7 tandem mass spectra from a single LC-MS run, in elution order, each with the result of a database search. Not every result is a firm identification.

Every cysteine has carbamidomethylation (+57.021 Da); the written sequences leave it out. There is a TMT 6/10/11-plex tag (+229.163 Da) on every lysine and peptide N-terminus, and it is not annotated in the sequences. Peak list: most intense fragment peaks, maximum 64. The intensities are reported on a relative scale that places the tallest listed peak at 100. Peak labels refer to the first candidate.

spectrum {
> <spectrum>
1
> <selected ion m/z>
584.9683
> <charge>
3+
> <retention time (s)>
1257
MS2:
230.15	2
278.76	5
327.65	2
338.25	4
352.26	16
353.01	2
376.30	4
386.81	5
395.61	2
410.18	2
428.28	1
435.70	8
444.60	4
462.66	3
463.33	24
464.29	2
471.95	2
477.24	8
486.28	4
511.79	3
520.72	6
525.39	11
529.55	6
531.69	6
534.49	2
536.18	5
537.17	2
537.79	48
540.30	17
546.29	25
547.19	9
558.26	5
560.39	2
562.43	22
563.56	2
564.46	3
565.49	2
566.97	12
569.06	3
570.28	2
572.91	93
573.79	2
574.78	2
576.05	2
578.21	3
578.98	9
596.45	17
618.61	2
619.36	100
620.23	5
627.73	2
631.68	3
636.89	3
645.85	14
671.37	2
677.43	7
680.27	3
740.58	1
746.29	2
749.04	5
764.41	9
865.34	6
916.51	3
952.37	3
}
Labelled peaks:
y2 463.33
y3 562.43
b8++ 596.45
b4-H3PO4++ 352.26
b9++ 645.85
y5 764.41
precursor-H2O+++ 578.98
y7++ 477.24
b5-H2O++ 435.70
y4 677.43
b3-H3PO4++ 278.76
y1 376.30
b6-H2O++ 486.28
y2 13C 464.29
y3 13C 563.56
Match: RTS(+79.97)FSTSDVSK - 65% / RT(+79.97)SFSTSDVSK - 30%
The fragments leave the site open.
Source protein: Unconventional myosin-IXb (MYO9B, Q13459); Location: 1352-1362

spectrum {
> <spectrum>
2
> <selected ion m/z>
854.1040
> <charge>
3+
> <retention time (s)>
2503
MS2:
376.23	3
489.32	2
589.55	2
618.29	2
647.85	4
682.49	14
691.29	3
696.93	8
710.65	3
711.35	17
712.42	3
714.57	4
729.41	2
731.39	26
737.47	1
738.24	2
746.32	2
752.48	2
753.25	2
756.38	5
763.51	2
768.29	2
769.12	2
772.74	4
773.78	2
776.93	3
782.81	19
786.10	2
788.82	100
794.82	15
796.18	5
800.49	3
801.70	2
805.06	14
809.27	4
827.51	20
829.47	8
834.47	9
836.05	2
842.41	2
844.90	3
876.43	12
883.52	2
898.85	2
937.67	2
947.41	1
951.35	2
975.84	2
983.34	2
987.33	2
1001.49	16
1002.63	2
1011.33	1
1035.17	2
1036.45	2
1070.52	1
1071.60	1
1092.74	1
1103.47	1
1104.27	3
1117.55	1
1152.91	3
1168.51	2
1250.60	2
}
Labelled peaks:
b11-H3PO4++ 731.39
y11-H3PO4++ 827.51
b7-H3PO4 711.35
y7 1001.49
y11++ 876.43
b10++ 696.93
b7 809.27
y9-H3PO4++ 714.57
b10-H3PO4++ 647.85
b7-H3PO4 13C 712.42
y5-NH3 800.49
y1 376.23
y9++ 763.51
y7 13C 1002.63
b16-H3PO4++ 987.33
y2 489.32
Match: LGAGGGS(+79.97)PEKS(+79.97)PSAQELK - 95% / LGAGGGS(+79.97)PEKSPS(+79.97)AQELK - 5%
The fragments leave the site open.
Mass error: -2.1 ppm; Intensity explained: 33%; Source protein: E3 ubiquitin-protein ligase CHIP (STUB1, Q9UNE7); Location: 13-30

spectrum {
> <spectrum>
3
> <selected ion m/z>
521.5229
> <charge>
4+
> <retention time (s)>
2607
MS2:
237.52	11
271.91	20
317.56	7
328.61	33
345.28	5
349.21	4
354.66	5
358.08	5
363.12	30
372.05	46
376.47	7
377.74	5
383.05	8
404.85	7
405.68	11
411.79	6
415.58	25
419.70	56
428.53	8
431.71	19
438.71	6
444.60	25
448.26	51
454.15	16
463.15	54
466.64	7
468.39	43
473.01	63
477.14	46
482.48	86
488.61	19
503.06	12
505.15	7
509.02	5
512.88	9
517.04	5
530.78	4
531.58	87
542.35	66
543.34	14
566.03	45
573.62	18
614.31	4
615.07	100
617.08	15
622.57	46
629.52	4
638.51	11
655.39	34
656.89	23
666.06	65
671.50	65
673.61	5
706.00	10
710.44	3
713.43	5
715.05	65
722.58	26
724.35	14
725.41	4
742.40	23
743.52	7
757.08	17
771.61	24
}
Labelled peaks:
y8++ 615.07
y7++ 531.58
b3 or y3-H3PO4 542.35
y10++ 715.05
y9++ 671.50
y9+++ 448.26
y10+++ 477.14
b4 655.39
b11++ or y11-H3PO4++ 722.58
y11++ 771.61
b5 742.40
y3-H3PO4++ or b3++ 271.91
b12-H3PO4++ 757.08
b5-H2O 724.35
b9++ 638.51
y10-H2O++ 706.00
b5 13C 743.52
b11-H3PO4++ 673.61
y5-H3PO4 710.44
Match: SPQLSLS(+79.97)PRPAS(+79.97)PK - 98%
Mass error: -2.7 ppm; Intensity explained: 43%; Source protein: Protein Wiz (WIZ, O95785); Location: 1006-1019

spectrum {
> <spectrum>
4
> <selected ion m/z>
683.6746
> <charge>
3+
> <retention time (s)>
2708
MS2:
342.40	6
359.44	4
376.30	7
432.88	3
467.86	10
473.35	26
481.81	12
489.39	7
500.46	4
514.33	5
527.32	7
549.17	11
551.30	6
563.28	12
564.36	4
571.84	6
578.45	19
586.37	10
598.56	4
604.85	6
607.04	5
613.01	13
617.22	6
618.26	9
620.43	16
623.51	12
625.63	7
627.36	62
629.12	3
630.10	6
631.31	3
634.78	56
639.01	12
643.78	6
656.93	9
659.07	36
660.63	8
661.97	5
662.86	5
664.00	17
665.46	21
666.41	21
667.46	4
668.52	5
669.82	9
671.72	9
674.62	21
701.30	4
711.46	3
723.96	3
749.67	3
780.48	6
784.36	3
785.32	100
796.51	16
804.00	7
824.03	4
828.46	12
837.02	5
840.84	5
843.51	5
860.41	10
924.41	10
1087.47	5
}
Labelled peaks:
b8++ 627.36
b9-H3PO4++ 634.78
y11++ or y6-NH3 666.41
y6-H2O 665.46
b8-H3PO4++ or y14+++ 578.45
y7 796.51
b4-H3PO4 620.43
b7++ 563.28
b6++ 481.81
y8 924.41
y5 586.37
y10++ or b8-H2O++ 618.26
y4 489.39
b3 551.30
y9 1087.47
b7-H3PO4++ 514.33
b6-H3PO4++ 432.88
Match: SPHS(+79.97)PFYQLPPSVQR - 65% / S(+79.97)PHSPFYQLPPSVQR - 30%
The fragments leave the site open.
Source protein: Histone-lysine N-methyltransferase, H3 lysine-79 specific (DOT1L, Q8TEK3); Location: 455-469

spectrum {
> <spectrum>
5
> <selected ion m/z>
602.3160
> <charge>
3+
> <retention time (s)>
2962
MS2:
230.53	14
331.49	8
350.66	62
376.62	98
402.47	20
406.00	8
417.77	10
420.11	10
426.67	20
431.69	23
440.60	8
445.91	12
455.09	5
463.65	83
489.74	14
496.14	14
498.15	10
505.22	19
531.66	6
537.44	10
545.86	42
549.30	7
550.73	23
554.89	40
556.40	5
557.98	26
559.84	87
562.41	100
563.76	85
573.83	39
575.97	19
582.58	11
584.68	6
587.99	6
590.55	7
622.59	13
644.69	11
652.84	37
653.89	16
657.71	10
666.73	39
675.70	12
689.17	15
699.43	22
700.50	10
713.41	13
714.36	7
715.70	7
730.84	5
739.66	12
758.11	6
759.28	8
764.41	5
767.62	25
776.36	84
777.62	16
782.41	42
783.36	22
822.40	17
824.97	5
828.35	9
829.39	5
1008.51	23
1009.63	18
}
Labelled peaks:
y2 562.41
y1 376.62
y5++ 463.65
y3++ 350.66
b10-H3PO4++ 666.73
y3 699.43
b2 402.47
b8-H3PO4++ 505.22
y10-H3PO4++ 689.17
b7++ 489.74
b9++ 622.59
b5 713.41
y3 13C 700.50
y6-H3PO4++ 498.15
y4 828.35
b1 331.49
b7-H3PO4++ 440.60
b10++ 715.70
b5 13C 714.36
y4 13C 829.39
Match: TAPTLS(+79.97)PEHWK - 95%
Mass error: -3.6 ppm; Intensity explained: 38%; Source protein: Chromosome alignment-maintaining phosphoprotein 1 (CHAMP1, Q96JM3); Location: 400-410

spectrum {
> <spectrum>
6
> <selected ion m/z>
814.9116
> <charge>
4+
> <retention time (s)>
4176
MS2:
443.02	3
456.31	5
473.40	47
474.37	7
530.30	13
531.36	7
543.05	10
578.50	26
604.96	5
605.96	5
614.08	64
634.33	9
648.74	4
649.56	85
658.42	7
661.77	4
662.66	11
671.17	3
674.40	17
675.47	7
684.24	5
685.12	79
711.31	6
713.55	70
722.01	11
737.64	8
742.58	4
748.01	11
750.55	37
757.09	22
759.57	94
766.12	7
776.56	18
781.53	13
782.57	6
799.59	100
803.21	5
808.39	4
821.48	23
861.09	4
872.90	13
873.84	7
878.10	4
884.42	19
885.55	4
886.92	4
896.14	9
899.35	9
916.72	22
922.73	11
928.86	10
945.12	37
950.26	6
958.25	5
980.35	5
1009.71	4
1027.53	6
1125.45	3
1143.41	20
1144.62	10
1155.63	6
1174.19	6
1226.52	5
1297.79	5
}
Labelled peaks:
y13-H3PO4++ 759.57
b12++ 649.56
b13++ 685.12
b14++ 713.55
y10-H3PO4++ or b11++ 614.08
y2 473.40
y16++ 945.12
y9-H3PO4++ or b10++ 578.50
b16++ 821.48
b15++ 757.09
y15++ 916.72
y6 884.42
b4 674.40
y14++ 872.90
y11-H3PO4++ or y10++ 662.66
b15-H2O++ 748.01
b9++ or b3 543.05
b7 899.35
y16-H3PO4++ 896.14
y4 658.42
y2 13C 474.37
b4 13C 675.47
b8 1027.53
b12 1297.79
y17++ 980.35
y6 13C 885.55
y13++ 808.39
Match: LLSMPGAQGAAAAGSEPPPATTS(+79.97)PEGQPK - 60% / LLSMPGAQGAAAAGSEPPPAT(+79.97)TSPEGQPK - 20% / LLSMPGAQGAAAAGSEPPPATT(+79.97)SPEGQPK - 15%
The fragments leave the site open.
Source protein: Histone-lysine N-methyltransferase EHMT2 (EHMT2, Q96KQ7); Location: 151-179

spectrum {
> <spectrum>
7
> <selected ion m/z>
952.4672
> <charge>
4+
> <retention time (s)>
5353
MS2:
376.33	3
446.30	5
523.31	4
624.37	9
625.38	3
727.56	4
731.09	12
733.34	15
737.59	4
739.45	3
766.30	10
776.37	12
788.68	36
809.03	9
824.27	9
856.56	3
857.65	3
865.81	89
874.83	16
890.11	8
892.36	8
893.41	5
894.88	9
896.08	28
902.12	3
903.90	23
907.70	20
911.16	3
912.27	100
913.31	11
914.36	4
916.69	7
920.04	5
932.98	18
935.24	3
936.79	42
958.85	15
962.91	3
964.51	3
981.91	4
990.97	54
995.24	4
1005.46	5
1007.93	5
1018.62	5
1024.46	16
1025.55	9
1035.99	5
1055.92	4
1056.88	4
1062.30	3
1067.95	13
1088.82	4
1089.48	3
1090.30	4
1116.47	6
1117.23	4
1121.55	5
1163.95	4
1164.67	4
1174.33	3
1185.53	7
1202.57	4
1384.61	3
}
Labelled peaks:
b14-H3PO4++ 865.81
y15++ 990.97
b12++ or y19-H3PO4+++ 788.68
y14-H2O++ 932.98
y7 1024.46
b18-H3PO4+++ 733.34
y17-H3PO4++ 1067.95
b11++ 731.09
y3 624.37
y7 13C 1025.55
y5 824.27
y17++ 1116.47
b7 1005.46
b2 446.30
y2 523.31
y3 13C 625.38
b15++ 962.91
y1 376.33
Match: TDSLFVLPSRDDAT(+79.97)PVRDEPM(+15.99)DAESITFK - 95%
Mass error: -3.4 ppm; Intensity explained: 41%; Source protein: E3 ubiquitin-protein ligase RBBP6 (RBBP6, Q7Z6E9); Location: 971-999

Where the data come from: The biological material was derived from Homo sapiens. Sample details: strain: HEK293T; material: cells; extract: phosphopeptide enrichment (Fe-NTA); fraction: 6. The digestion used trypsin. Peptides were fragmented with CID and the spectra were recorded on Orbitrap Fusion Lumos. Expect fragment mass errors of up to 0.5 m/z.